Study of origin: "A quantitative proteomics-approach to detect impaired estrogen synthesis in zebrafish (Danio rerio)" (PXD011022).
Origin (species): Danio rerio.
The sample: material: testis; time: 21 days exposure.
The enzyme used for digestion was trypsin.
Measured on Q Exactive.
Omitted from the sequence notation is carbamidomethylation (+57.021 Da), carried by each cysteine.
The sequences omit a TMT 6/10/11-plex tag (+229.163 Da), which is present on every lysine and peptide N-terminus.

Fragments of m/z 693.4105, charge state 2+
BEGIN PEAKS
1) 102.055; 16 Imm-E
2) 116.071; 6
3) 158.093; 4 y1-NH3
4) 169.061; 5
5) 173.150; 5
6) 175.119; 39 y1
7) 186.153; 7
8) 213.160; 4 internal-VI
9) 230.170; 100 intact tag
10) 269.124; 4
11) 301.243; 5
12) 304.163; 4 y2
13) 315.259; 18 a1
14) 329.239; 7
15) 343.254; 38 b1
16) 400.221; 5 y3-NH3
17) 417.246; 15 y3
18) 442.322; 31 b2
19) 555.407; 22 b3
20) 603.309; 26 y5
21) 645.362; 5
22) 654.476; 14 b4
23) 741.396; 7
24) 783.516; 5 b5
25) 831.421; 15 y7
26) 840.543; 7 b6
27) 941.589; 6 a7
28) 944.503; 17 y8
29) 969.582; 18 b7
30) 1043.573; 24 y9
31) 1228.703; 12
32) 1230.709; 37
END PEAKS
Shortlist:
  LVIVEGELER [0.99]
Mods: only the fixed ones
Chemical formula: C59[13C]4H109N14[15N]O19
Mass error: -4.6 ppm
Explained intensity: 81%
Bond coverage: 9 of 9
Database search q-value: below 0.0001
Stretches of unproven order: none